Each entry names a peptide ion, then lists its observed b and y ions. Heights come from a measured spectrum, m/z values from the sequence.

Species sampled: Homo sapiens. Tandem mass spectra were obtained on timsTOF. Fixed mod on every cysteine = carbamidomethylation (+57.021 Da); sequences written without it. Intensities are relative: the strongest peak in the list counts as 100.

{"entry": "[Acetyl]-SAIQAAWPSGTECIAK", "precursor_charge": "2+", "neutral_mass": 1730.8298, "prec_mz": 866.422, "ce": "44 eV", "Mz": [314.171,442.230,491.265,513.267,584.304,620.307,770.383,778.376,865.408,867.436,962.461,1148.541,1219.578,1290.615], "I": [56,30,58,100,90,29,26,59,37,65,24,22,14,18], "label": ["b3","b4","y4","b5","b6","y5","b7","y7","y8","b8","y9","y10","y11","y12"]}

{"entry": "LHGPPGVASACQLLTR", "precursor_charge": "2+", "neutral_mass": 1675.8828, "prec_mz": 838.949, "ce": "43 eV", "Mz": [559.299,658.367,861.461,948.493,1019.530,1175.620,1369.726,1426.747], "I": [68,93,41,43,68,68,100,18], "label": ["b6","b7","y7","y8","y9","y11","y13","y14"]}

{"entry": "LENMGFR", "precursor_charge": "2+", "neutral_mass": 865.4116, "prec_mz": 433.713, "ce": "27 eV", "Mz": [322.187,357.177,379.209,510.249,624.292,753.335], "I": [7,20,71,58,100,45], "label": ["y2","b3","y3","y4","y5","y6"]}

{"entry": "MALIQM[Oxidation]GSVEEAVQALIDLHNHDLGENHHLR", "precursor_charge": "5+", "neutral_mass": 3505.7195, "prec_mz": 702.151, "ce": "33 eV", "Mz": [203.085,316.169,425.262,557.312,562.321,614.302,671.324,676.364,704.347,761.368,796.395,848.400,853.909,910.451,947.469,966.993,1002.512,1066.541,1076.511,1151.594], "I": [71,54,27,65,57,66,89,37,38,39,29,36,55,59,51,100,47,59,39,37], "label": ["b2","b3","y3","b5","y4","y10²⁺","y11²⁺","y5","b6","b7","y13²⁺","b8","y14²⁺","y15²⁺","b9","y16²⁺","y17²⁺","y18²⁺","b10","y20²⁺"]}

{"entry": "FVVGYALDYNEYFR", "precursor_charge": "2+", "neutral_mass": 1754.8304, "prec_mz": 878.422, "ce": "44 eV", "Mz": [247.144,346.213,403.234,485.251,566.297,614.293,637.334,728.336,891.400,1006.427,1119.510,1190.548,1353.611,1410.632], "I": [51,66,54,32,71,47,42,55,30,48,100,62,38,52], "label": ["b2","b3","b4","y3","b5","y4","b6","y5","y6","y7","y8","y9","y10","y11"]}

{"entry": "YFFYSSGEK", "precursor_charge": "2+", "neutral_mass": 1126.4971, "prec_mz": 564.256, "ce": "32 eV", "Mz": [311.139,333.177,420.209,458.207,507.241,670.304,817.373,964.441], "I": [26,10,56,32,51,53,100,52], "label": ["b2","y3","y4","b3","y5","y6","y7","y8"]}

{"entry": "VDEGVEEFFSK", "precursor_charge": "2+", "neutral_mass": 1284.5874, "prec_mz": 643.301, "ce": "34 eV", "Mz": [344.145,381.213,401.167,528.282,657.324,758.320,786.367,885.435,905.389,942.457,1071.499,1186.526], "I": [38,47,57,34,22,39,96,51,9,100,54,76], "label": ["b3","y3","b4","y4","y5","b7","y6","y7","b8","y8","y9","y10"]}

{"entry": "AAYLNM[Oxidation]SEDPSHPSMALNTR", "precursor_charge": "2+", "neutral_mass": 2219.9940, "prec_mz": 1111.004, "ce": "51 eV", "Mz": [680.307,889.456,1011.409,1113.547,1210.600,1325.627], "I": [100,41,26,27,48,57], "label": ["b6","y8","b9","y10","y11","y12"]}

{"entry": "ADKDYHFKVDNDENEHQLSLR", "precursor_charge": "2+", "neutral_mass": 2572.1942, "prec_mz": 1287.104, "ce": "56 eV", "Mz": [375.235,430.193,753.437,877.384,1354.635,1577.687], "I": [43,41,100,56,19,47], "label": ["y3","b4","y6","b7","y11","b13"]}

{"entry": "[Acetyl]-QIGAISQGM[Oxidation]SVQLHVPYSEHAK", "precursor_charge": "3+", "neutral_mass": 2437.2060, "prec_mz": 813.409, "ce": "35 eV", "Mz": [412.219,525.303,534.267,930.468,957.462,1014.004,1067.527,1078.034], "I": [71,98,13,71,73,76,100,70], "label": ["b4","b5","y9²⁺","y8","y17²⁺","y18²⁺","y9","y20²⁺"]}

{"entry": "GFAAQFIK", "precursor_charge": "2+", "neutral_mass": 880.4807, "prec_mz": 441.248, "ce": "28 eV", "Mz": [276.134,347.171,407.265,535.324,606.361,677.398,824.466], "I": [70,72,47,50,78,100,46], "label": ["b3","b4","y3","y4","y5","y6","y7"]}

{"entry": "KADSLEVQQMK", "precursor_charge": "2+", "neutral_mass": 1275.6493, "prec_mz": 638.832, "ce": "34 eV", "Mz": [406.212,515.282,534.270,633.339,644.325,743.393,762.381,871.452,875.466,962.498,999.511,1077.525,1148.562], "I": [46,85,100,38,47,31,81,28,68,33,34,58,10], "label": ["y3","b5","y4","y5","b6","b7","y6","b8","y7","y8","b9","y9","y10"]}